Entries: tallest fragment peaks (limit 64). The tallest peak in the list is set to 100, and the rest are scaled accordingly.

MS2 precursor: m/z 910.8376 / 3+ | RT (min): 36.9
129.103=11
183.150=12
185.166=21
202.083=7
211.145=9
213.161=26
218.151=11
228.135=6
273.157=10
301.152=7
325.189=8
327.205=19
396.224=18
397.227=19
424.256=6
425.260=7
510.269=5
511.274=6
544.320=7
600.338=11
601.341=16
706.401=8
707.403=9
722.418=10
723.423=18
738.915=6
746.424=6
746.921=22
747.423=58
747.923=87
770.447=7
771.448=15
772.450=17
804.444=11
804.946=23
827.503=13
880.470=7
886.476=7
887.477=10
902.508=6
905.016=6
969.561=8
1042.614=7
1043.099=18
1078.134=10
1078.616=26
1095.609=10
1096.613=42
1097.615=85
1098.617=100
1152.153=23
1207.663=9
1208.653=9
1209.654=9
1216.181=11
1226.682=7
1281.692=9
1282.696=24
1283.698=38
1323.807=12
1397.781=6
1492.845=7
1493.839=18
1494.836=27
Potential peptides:
1. SGGVQFAFELENKPGTLKPIIDTLR [weak]
Peak assignments: 827.503 = y7, 1323.807 = y12, 202.083 = b3, 301.152 = b4, 600.338 = y5-NH3, 273.157 = a4

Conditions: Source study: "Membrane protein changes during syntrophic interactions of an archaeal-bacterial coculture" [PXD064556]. Species listed for the study: Nitratidesulfovibrio vulgaris str. Hildenborough and Methanococcus maripaludis S2. Sample conditions: material: whole cells; medium: CCMA medium, anaerobic, 37 °C; time: stationary phase. The sample was digested using trypsin. For these measurements the instrument was Orbitrap Exploris 480 and fragmentation was done by HCD.